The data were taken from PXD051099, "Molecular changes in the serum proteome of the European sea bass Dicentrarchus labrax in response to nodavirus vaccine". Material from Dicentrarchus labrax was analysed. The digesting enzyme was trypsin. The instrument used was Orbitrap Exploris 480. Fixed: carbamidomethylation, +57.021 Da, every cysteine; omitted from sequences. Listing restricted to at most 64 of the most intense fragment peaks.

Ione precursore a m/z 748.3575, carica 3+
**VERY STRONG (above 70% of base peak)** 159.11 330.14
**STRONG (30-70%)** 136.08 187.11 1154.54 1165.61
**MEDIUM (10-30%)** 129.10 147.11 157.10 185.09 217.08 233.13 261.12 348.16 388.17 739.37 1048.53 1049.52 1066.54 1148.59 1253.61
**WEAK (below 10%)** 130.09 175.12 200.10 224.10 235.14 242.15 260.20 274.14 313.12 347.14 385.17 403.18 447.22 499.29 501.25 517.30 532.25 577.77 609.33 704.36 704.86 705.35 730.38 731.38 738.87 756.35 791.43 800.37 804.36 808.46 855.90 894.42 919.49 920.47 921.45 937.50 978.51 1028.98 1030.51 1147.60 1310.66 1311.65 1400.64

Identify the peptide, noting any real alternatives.
1. SVSELQAQM(+15.99)VPYTEEMKEK | very strong

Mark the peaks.
  147.11 y1
  894.42 y7
  1154.54 y9
  577.77 y9++
  1253.61 y10
  1400.64 y11
  800.37 y13++
  1028.98 y17++
  187.11 b2
  274.14 b3
  403.18 b4
  129.10 y1-H2O
  130.09 y1-NH3
  855.90 y14-NH3++
  385.17 b4-H2O
  159.11 a2
  347.14 internal-AQM(+15.99)
  136.08 imm. Y

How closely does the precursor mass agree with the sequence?
The deviation from the calculated m/z of 748.3572 is +0.4 ppm.

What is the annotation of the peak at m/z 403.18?
The peak at m/z 403.18 is the ion b4, which here means the first 4 residues (SVSE), charge 1+.